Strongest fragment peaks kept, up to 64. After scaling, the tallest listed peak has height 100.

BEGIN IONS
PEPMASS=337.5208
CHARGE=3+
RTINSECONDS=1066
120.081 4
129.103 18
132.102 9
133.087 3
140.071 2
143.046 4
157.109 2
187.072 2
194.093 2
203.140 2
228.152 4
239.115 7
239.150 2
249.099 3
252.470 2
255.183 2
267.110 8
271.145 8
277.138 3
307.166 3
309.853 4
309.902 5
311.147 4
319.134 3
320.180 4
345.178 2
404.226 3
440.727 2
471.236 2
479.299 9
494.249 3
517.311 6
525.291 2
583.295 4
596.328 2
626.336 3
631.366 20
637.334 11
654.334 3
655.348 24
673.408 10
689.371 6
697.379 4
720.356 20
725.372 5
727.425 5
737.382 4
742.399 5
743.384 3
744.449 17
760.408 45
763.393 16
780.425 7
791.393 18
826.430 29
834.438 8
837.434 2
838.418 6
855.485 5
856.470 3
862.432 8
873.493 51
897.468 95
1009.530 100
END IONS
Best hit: HEARSRAAL (99%)
Calculated mass: 1009.5417 Da; Precursor error: -1.1 ppm; Bonds covered: 7 of 8; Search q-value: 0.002; Order not fixed by the main ion series: S5-R6
Peak assignments: y1 (132.102), y2 (203.140), y5 (517.311), y6 (673.408), y7 (744.449), y8 (873.493), b2 (267.110), b4 (494.249), b6 (737.382), y7-NH3 (727.425), y8-H2O (855.485), y8-NH3 (856.470), b2-H2O (249.099), b6-NH3 (720.356), b7-NH3 (791.393), b8-NH3 (862.432), a2 (239.115)

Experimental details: The sample originates from Homo sapiens. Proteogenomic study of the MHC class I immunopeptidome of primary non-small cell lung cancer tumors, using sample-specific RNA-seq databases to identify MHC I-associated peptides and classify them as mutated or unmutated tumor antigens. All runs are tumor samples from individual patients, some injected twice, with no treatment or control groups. Recorded for this sample: material: lung tumor tissue; clinical group: non-small cell lung carcinoma; extract: MHC class I immunoprecipitation (W6/32), eluted peptides. The peptides under study were measured in the absence of a protease digestion step. The experiment used orbitrap as its mass spectrometer.